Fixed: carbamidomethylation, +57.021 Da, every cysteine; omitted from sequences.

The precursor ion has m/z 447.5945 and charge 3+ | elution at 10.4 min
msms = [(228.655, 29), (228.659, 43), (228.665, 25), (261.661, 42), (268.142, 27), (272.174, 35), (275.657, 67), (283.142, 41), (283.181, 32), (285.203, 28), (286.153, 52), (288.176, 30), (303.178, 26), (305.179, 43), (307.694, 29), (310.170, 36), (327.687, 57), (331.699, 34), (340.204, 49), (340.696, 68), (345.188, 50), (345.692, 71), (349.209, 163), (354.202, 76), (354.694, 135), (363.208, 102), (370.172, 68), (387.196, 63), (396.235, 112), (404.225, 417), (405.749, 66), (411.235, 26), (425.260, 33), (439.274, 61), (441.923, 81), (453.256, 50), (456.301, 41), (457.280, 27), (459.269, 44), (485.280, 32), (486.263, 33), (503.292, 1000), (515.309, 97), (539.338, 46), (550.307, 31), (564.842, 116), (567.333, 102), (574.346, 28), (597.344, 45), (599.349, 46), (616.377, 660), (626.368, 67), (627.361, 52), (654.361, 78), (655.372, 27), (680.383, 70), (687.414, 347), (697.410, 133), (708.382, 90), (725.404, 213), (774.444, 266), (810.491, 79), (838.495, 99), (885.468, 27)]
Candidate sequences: {"RKPGQSAIVTQR": "confident"}
Protein: Chorismate synthase (aroC, A0AAC9D1L3)
Protein positions: 48-59
Measured neutral mass: 1339.762 Da
Peak identities:
m/z 275.66: b5-NH3++
m/z 283.14: internal PGQ
m/z 285.20: b2
m/z 286.15: y2-NH3
m/z 303.18: y2
m/z 327.69: b6++
m/z 354.20: b7-H2O++
m/z 354.69: b7-NH3++
m/z 363.21: b7++
m/z 370.17: internal PGQS
m/z 387.20: y3-NH3
m/z 404.23: y3
m/z 411.24: b8-NH3++
m/z 439.27: b4
m/z 441.92: precursor-NH3+++
m/z 485.28: y4-H2O
m/z 486.26: y4-NH3
m/z 503.29: y4
m/z 539.34: a5
m/z 550.31: b5-NH3
m/z 567.33: b5
m/z 599.35: y5-NH3
m/z 616.38: y5
m/z 626.37: a6
m/z 654.36: b6
m/z 687.41: y6
m/z 697.41: a7
m/z 708.38: b7-NH3
m/z 725.40: b7
m/z 774.44: y7
m/z 810.49: a8
m/z 838.50: b8
m/z 885.47: y8-NH3

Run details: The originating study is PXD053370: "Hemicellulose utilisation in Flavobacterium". Sampled organism(s): Flavobacterium sp. F52. Conditions of this sample: strain: DSM2064 (UW101); material: whole cells; medium: minimal A medium with glucose. Digestion of the proteins employed trypsin. Instrument = Orbitrap Fusion.